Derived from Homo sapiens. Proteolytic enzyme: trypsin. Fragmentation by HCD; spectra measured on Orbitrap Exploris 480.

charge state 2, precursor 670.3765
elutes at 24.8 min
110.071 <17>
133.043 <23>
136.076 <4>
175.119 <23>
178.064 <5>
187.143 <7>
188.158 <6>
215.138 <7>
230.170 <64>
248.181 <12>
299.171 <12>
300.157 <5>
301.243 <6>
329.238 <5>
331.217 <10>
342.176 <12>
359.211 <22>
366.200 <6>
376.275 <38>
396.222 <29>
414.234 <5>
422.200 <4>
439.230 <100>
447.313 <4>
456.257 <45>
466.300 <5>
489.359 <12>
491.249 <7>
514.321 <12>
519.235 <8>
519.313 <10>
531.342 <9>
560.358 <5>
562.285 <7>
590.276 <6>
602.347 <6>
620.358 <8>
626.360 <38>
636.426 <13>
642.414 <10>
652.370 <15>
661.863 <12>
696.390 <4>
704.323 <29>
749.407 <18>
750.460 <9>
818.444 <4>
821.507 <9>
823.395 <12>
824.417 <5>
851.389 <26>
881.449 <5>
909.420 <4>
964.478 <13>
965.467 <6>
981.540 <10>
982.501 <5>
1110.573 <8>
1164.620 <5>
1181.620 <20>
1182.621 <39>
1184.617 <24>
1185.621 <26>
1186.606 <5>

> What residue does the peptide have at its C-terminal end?
Lysine, written K.

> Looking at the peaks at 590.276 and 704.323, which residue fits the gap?
The two peaks differ by 114.047; this matches asparagine (N), residue mass 114.043.

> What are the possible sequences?
(tmt)-EC(cam)ANFIK(tmt) (prob. 99%)

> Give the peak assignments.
{"376.275": "y1", "489.359": "y2", "636.426": "y3", "750.460": "y4", "821.507": "y5", "981.540": "y6", "359.211": "b1", "519.235": "b2", "590.276": "b3", "704.323": "b4", "851.389": "b5", "964.478": "b6", "331.217": "a1", "491.249": "a2", "562.285": "a3", "823.395": "a5", "661.863": "precursor-NH3++", "133.043": "imm(C(cam))", "230.170": "whole tag"}

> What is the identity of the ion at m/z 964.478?
The peak at m/z 964.478 belongs to b6, i.e. the first 6 residues (ECANFI), charge 1+.

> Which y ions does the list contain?
y1, y2, y3, y4, y5 and y6.

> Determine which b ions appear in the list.
b1, b2, b3, b4, b5 and b6.